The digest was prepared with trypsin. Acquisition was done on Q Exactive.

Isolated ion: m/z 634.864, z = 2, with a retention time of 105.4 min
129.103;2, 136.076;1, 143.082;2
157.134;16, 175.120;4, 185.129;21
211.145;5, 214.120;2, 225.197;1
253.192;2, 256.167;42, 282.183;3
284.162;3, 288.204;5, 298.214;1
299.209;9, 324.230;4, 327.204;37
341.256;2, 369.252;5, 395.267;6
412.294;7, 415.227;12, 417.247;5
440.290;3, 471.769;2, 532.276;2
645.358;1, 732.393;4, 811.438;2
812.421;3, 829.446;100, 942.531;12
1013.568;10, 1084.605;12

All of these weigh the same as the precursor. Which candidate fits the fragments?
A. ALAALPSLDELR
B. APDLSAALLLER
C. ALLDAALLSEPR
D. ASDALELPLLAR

A, which is ALAALPSLDELR. The number of matched b and y ions is 16 for A, 2 for B, 4 for C and 1 for D.

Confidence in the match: 0.99
Assignments: y(1) 175.120, y(2) 288.204, y(3) 417.247, y(4) 532.276, y(5) 645.358, y(6) 732.393, y(7) 829.446, y(7)(2+) 415.227, y(8) 942.531, y(8)(2+) 471.769, y(9) 1013.568, y(10) 1084.605, b(2) 185.129, b(3) 256.167, b(4) 327.204, b(5) 440.290, y(7)-H2O 811.438, y(7)-NH3 812.421, a(2) 157.134, a(4) 299.209, a(5) 412.294, internal AA 143.082, internal LP 211.145, internal ALP 282.183, internal LAAL 369.252